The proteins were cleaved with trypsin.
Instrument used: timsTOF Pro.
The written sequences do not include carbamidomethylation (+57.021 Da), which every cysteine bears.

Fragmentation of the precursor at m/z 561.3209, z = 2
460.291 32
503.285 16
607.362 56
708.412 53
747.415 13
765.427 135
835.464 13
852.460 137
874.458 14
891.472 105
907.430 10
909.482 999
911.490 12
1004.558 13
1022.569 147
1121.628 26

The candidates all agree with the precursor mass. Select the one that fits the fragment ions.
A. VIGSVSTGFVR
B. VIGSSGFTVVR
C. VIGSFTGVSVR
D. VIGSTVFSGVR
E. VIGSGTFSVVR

Answer: E (VIGSGTFSVVR). Series b and y, matched ions: 4 for A, 4 for B, 5 for C, 4 for D and 7 for E.

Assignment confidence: 99%
Fragment ions: 460.291 = y(4) | 607.362 = y(5) | 708.412 = y(6) | 765.427 = y(7) | 852.460 = y(8) | 909.482 = y(9) | 1022.569 = y(10) | 747.415 = y(7)-H2O | 891.472 = y(9)-H2O | 1004.558 = y(10)-H2O